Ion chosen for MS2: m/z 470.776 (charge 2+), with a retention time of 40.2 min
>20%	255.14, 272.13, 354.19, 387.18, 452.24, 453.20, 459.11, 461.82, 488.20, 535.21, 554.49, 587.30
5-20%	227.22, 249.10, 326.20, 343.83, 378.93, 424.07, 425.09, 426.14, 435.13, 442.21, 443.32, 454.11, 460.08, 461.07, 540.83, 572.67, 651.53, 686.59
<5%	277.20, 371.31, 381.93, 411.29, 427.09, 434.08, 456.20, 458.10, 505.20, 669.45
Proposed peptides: {"[Formyl]-LLVVTDPR": "90%"}
PTMs: formylation on the N-terminus; Chemical formula: C42H73N11O13; Monoisotopic mass: 939.5389 Da; Intensity explained: 57%; Cleavages seen: 5 of 7; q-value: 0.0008
Interpreted peaks:
- 272.13: y2
- 387.18: y3
- 488.20: y4
- 587.30: y5
- 343.83: y6++
- 255.14: b2
- 354.19: b3
- 453.20: b4
- 227.22: a2
- 326.20: a3
- 461.82: parent-H2O++
- 454.11: b4 isotope

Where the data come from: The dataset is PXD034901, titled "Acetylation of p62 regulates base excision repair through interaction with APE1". The material is from Homo sapiens. Sample conditions: material: cells; genotype: Flag-p62 K264Q (acetylation-mimic) expression; treatment: pull-down bait Flag-p62-K264Q; extract: Flag-M2 affinity purification. Protease for the digest: trypsin. Acquired on LTQ Orbitrap Elite with CID. Fragments were measured at unit resolution, so match them within 0.5 m/z.